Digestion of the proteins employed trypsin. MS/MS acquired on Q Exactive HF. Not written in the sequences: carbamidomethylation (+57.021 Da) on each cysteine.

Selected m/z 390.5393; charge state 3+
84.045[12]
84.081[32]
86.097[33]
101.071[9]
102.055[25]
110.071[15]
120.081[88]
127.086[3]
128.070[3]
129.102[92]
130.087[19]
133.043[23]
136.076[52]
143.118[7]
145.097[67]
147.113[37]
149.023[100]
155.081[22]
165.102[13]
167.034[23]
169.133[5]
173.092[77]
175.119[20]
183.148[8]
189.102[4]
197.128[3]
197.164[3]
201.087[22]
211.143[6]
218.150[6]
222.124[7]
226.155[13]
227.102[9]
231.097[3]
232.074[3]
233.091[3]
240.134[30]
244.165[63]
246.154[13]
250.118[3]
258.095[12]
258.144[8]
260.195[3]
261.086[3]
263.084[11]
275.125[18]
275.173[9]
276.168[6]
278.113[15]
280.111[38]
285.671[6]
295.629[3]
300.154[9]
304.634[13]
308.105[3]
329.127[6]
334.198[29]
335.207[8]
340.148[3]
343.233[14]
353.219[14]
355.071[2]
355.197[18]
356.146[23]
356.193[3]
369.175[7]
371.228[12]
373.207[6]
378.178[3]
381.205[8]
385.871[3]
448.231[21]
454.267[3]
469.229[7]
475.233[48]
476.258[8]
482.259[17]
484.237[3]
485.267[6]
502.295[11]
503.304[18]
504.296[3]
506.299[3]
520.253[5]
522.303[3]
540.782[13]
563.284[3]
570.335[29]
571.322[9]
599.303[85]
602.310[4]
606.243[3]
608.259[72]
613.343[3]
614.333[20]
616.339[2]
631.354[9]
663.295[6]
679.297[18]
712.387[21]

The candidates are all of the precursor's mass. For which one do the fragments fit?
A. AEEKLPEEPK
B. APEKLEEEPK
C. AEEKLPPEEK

Option A. b and y ions with a match: 8 for A, 3 for B and 6 for C.

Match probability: 99%
Marked peaks: 84.045 = Imm-E-H2O, 84.081 = Imm-K-NH3, 86.097 = Imm-L/I, 102.055 = Imm-E, 129.102 = y1-H2O, 130.087 = y1-NH3, 147.113 = y1, 173.092 = a2, 201.087 = b2, 226.155 = y2-H2O, 244.165 = y2, 300.154 = y5++, 353.219 = EKL-H2O internal, 355.197 = y3-H2O, 356.146 = PEE internal, 371.228 = EKL internal, 373.207 = y3, 469.229 = LPEE internal, 476.258 = y8-H2O++, 484.237 = y4-H2O, 485.267 = y8++, 540.782 = y9-H2O++, 599.303 = y5, 712.387 = y6